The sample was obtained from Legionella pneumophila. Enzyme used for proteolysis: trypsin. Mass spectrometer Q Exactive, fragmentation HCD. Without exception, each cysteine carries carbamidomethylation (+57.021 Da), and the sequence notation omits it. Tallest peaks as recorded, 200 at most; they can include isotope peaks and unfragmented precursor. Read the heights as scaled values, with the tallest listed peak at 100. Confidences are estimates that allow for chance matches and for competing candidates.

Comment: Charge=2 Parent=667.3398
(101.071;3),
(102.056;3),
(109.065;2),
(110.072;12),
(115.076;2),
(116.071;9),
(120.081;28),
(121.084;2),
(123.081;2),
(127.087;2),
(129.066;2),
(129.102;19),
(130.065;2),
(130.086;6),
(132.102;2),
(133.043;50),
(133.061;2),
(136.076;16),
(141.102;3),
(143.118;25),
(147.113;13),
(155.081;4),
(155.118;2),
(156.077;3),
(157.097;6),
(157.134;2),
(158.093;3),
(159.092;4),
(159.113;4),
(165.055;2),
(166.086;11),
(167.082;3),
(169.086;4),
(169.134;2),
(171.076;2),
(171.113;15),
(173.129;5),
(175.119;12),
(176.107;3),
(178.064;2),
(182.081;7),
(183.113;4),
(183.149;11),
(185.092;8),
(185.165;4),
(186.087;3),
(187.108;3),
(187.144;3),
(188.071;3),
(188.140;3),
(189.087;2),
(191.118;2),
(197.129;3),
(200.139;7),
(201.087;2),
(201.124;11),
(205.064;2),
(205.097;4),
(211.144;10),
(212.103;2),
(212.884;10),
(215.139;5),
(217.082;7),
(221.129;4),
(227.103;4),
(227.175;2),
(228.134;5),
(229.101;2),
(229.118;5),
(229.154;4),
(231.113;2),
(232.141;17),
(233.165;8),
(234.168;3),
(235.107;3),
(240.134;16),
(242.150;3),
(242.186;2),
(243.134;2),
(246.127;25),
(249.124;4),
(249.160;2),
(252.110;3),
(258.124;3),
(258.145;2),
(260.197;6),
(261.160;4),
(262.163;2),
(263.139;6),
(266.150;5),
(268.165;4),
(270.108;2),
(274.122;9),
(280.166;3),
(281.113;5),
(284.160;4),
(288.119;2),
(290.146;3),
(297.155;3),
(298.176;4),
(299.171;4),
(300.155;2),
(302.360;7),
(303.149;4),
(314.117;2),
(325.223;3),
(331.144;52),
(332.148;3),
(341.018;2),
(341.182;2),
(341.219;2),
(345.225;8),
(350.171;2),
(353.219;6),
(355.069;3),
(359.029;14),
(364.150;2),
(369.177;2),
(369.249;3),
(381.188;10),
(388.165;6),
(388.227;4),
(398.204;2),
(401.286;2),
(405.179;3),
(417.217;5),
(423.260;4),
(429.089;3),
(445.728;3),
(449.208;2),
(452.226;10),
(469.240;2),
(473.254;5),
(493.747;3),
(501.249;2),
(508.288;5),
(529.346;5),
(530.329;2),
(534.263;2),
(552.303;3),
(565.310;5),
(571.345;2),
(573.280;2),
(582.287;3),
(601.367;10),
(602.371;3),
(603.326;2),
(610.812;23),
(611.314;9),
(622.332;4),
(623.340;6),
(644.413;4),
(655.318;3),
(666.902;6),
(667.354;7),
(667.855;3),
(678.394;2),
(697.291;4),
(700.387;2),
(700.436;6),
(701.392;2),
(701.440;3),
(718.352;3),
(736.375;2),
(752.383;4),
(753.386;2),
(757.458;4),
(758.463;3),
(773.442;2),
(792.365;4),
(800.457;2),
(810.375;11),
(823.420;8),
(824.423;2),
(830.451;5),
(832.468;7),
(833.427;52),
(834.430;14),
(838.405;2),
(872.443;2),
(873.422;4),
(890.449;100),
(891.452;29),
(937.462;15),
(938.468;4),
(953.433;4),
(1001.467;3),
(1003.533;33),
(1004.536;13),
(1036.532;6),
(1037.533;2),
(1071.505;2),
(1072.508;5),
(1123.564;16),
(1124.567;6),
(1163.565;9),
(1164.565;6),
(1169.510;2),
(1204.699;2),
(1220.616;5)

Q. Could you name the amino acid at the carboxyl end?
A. R, that is, arginine.

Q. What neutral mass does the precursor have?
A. Take the m/z, subtract 1.00728, multiply what remains by 2, and you get 1332.665 Da.

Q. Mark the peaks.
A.
890.449 → y8
331.144 → b3
833.427 → y7
133.043 → immonium C(cam)
1003.533 → y9
891.452 → y8 13C
143.118 → a2
232.141 → y2
136.076 → immonium Y
171.113 → b2
834.430 → y7 13C
1004.536 → y9 13C
175.119 → y1
1163.565 → y10
345.225 → y3
1164.565 → y10 13C
417.217 → y7^2
508.288 → y4
473.254 → a5
303.149 → a3
873.422 → y8-17
622.332 → y5
268.165 → int. LGP
582.287 → y10^2
158.093 → y1-17
332.148 → b3 13C
445.728 → y8^2
501.249 → b5
736.375 → y6

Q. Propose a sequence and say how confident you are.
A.
1. GICLGPNNYIGR | 99%

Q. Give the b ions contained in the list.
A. b2, b3 and b5.

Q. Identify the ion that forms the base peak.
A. m/z 890.449 is due to y8, that is, the last 8 residues (GPNNYIGR), charge 1+.